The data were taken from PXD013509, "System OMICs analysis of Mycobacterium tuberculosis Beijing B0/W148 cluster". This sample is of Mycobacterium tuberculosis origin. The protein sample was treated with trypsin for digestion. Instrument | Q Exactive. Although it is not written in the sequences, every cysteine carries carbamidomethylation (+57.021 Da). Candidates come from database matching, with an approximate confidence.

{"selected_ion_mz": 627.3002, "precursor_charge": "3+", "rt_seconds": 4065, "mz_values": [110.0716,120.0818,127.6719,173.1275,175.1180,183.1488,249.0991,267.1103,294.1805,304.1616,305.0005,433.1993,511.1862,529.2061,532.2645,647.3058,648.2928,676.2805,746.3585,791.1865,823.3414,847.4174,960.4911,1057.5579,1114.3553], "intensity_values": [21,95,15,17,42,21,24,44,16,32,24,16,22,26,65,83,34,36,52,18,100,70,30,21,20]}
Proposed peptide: EHFDFFPLTVDVEER
P(correct): 99%
Competing matches: none
Mass error: -0.0 ppm | Intensity explained: 83% | Backbone bonds with an ion: 12 of 14 | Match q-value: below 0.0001 | Source protein: Polyribonucleotide nucleotidyltransferase (pnp, P9WI57) | Measured neutral mass: 1878.879 Da | Order taken from the database: E1-H2, F3-D4
Annotated peaks:
m/z 110.0716: immonium H
m/z 120.0818: immonium F
m/z 175.1180: y1
m/z 249.0991: b2-H2O
m/z 267.1103: b2
m/z 304.1616: y2
m/z 433.1993: y3
m/z 511.1862: b4-H2O
m/z 529.2061: b4
m/z 532.2645: y4
m/z 647.3058: y5
m/z 676.2805: b5
m/z 746.3585: y6
m/z 823.3414: b6
m/z 847.4174: y7
m/z 960.4911: y8
m/z 1057.5579: y9